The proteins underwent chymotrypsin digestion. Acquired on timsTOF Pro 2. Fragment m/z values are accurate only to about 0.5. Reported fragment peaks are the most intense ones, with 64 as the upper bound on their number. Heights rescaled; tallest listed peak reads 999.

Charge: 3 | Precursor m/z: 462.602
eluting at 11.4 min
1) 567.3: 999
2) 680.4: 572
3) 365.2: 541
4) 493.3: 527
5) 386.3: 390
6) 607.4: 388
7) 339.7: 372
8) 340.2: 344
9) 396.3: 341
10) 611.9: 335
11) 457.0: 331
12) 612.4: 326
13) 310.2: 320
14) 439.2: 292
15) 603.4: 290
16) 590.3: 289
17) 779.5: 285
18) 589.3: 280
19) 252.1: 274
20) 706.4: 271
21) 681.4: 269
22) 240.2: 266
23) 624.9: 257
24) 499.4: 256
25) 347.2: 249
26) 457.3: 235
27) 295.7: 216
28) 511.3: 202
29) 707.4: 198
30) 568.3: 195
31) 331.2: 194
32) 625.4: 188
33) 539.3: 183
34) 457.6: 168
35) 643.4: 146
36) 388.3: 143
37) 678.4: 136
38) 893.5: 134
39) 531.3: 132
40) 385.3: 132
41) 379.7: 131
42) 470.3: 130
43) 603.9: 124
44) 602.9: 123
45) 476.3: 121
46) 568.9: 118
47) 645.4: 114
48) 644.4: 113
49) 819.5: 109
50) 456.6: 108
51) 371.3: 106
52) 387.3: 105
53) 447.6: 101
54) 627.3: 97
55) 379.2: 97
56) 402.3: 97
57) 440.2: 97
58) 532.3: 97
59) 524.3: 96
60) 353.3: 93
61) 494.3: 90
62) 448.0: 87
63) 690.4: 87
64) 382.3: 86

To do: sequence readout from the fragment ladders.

Converting the precursor at m/z 462.602 (3+) to neutral mass gives 1384.784 Da.

The y ladder begins at 19.018 (water plus a proton) and is read from the C-terminus:
y2 310.2: +291.2 = a gap that could be C(+57.02) + M, or K/Q + Y
y3 439.2: +129.0 = E
y4 567.3: +128.1 = K/Q
y5 680.4: +113.1 = L/I
y6 779.5: +99.1 = V
y7 893.5: +114.0 = N
Step from the last y ion to MH+: 492.3 = a gap, left open

b series | from N-terminus | start H+ (1.007):
b2 252.1: +251.1 = a gap that could be H + N
b3 365.2: +113.1 = L/I
b4 493.3: +128.1 = K/Q
b5 607.4: +114.1 = N
b6 706.4: +99.0 = V
b7 819.5: +113.1 = L/I

That gives (251.1 Da)L(K/Q)NVL(K/Q)E(291.2 Da); these steps do not settle the rest. Any L could be I.

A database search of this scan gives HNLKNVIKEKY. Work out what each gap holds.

HN accounts for the 251.1 gap (calc. 251.102).
KY accounts for the 291.2 gap (calc. 291.158).
Total: 1384.783 Da calculated, 1384.784 Da from the precursor.

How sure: very high, 99%
Peak assignments: 252.1 (b2), 310.2 (y2), 347.2 (b3-H2O), 365.2 (b3), 439.2 (y3), 440.2 (y3 iso1), 457.0 (p-H2O(3+)), 476.3 (b4-NH3), 493.3 (b4), 494.3 (b4 iso1), 511.3 (y8(2+)), 567.3 (y4), 568.3 (y4 iso1), 589.3 (b5-H2O), 602.9 (b10(2+)), 607.4 (b5), 624.9 (y10(2+)), 680.4 (y5), 681.4 (y5 iso1), 706.4 (b6), 779.5 (y6), 819.5 (b7), 893.5 (y7)